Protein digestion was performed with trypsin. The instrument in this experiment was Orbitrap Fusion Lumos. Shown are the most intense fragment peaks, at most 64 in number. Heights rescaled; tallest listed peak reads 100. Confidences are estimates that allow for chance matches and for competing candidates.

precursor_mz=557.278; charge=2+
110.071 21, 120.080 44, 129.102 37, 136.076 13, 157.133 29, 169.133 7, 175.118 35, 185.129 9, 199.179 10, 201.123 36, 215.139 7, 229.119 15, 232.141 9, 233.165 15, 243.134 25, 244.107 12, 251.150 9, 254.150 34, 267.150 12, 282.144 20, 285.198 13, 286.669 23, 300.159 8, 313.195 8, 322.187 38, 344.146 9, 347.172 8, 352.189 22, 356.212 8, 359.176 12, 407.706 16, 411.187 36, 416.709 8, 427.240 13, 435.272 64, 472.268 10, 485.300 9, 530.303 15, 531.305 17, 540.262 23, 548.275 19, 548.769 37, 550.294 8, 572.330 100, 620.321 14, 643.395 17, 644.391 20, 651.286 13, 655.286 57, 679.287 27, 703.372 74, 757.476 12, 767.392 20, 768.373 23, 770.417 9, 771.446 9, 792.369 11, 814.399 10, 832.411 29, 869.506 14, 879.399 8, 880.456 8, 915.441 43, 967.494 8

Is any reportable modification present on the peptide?
Yes, report cyclisation to pyroglutamate on the N-terminus.

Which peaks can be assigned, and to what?
y1 175.118, y2 322.187, y3 435.272, y4 572.330, y4++ 286.669, y5 703.372, y5++ 352.189, y6 832.411, y6++ 416.709, b3 282.144, b4 411.187, b6 679.287, b7 792.369, y6-H2O 814.399, y6-H2O++ 407.706, a3 254.150, parent-H2O++ 548.275, parent-NH3++ 548.769, internal IE-CO 215.139, internal IE 243.134, internal HL 251.150, imm H 110.071, imm F 120.080

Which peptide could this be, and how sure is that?
(-17.03)-QGIEMHLFR
P(correct): 99%

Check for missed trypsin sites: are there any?
Missed sites: 0.

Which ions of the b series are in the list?
b3, b4, b6 and b7.